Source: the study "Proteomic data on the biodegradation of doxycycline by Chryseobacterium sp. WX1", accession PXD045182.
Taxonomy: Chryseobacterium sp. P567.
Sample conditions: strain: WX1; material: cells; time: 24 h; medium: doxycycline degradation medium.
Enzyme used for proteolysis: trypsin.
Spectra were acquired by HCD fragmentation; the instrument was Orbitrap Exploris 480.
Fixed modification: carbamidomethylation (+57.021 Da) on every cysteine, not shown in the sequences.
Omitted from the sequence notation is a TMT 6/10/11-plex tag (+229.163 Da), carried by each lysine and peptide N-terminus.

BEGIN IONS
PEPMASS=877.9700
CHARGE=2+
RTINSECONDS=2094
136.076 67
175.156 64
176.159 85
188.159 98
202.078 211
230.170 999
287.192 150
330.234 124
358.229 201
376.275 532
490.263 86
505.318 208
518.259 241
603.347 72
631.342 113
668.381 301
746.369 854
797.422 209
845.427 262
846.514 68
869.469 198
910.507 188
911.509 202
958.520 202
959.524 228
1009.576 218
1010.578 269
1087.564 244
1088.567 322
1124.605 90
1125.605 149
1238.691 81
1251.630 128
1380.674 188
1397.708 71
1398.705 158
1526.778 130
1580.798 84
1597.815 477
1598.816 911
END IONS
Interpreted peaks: 136.076 -> imm. Y, 230.170 -> intact tag, 287.192 -> b1, 330.234 -> a2, 358.229 -> b2, 376.275 -> y1, 490.263 -> a3, 505.318 -> y2, 518.259 -> b3, 603.347 -> a4, 631.342 -> b4, 668.381 -> y3, 746.369 -> b5, 797.422 -> y4, 910.507 -> y5, 911.509 -> y5 iso1, 958.520 -> b7, 959.524 -> b7 iso1, 1009.576 -> y6, 1010.578 -> y6 iso1, 1087.564 -> b8, 1088.567 -> b8 iso1, 1124.605 -> y7, 1397.708 -> y9
Putative peptide: GACLDVLEYEK (prob. 0.99)
Elemental formula: C72[13C]8H129N15[15N]2O24S | Precursor mass error: -4.1 ppm | Explained intensity: 65% | Bonds covered: 10 of 10 | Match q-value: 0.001 | Order taken from the database: none